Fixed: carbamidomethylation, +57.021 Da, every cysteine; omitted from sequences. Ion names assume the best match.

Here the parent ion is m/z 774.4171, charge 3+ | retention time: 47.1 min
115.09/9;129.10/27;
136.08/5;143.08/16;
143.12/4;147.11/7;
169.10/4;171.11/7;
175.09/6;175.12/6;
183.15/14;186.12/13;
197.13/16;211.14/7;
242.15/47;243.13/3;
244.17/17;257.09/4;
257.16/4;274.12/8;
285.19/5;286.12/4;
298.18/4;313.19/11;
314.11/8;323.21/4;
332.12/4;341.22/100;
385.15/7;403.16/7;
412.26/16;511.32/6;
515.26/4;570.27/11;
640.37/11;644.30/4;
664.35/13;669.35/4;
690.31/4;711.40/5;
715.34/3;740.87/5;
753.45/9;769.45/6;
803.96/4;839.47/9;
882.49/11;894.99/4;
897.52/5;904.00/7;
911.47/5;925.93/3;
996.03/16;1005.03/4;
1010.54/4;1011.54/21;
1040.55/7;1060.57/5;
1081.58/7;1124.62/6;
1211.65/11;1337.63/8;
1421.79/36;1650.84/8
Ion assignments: y1 +K 147.11, y2 +P 244.17, y3 +P 341.22, y3++ 171.11, y4 +A 412.26, y5 +V 511.32, y6 +E 640.37, y7 +I 753.45, y8 +E 882.49, y9 +E 1011.54, y10 +I 1124.62, y11 +S 1211.65, y13 +PL 1421.79, y13++ 711.40, y15++ +GK 803.96, y16++ +A 839.47, y17++ +E 904.00, y18++ +W(ox) 1005.03, y19++ +A 1040.55, b2 +AA 143.08, b3 +V 242.15, b4 +A 313.19, b5 +W(ox) 515.26, b6 +E 644.30, b7 +A 715.34, y1-H2O 129.10, y3-H2O 323.21, y17-H2O++ 894.99, y18-H2O++ 996.03, y20-NH3++ 1081.58, a2 115.09, a4 285.19, internal AP 169.10, internal PL-CO 183.15, internal GK 186.12, internal PL 211.14, internal IE 243.13, internal AGK 257.16, internal AW(ox) 274.12, internal PLS 298.18, internal W(ox)E-H2O 314.11, internal W(ox)E 332.12, internal AW(ox)E-H2O 385.15, internal AW(ox)E 403.16, internal PLSIEE 669.35
Best candidate: AAVAW(ox)EAGKPLSIEEIEVAPPK - highly likely, 90%
PTMs: oxidation on W5 | Formula: C106H169N25O33 | Calculated monoisotopic mass: 2320.2315 Da | Cleavages seen: 18 of 21

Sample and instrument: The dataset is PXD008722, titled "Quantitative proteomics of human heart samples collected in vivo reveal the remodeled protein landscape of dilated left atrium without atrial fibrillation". Sample: Homo sapiens. Sample details: material: right atrium biopsy; clinical group: mitral valve regurgitation; fraction: 10. enzyme=trypsin. Note that the data were acquired on Q Exactive with HCD fragmentation.